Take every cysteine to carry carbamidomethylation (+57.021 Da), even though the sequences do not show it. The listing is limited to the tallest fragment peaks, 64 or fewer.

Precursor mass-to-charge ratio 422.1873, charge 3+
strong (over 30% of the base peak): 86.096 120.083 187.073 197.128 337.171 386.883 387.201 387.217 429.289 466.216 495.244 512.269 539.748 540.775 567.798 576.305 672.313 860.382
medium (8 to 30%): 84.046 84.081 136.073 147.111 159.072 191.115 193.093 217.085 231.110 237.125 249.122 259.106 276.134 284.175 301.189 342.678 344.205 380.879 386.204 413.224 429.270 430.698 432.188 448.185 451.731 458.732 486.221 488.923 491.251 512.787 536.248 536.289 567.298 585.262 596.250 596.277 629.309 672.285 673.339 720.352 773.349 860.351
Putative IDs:
* DAFASTSEGHDK (confident)
Mods: none | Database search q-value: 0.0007 | Protein's organism: Homo sapiens
Ion assignments: 84.046 imm E-H2O, 84.081 imm K-NH3, 120.083 imm F, 147.111 y1, 187.073 b2, 430.698 y8 2+, 466.216 y9 2+, 539.748 y10 2+, 585.262 y5, 672.285 y6, 773.349 y7, 860.382 y8

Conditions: The sample material stems from Homo sapiens. The proteins underwent trypsin digestion. Analysis was carried out on TripleTOF 5600.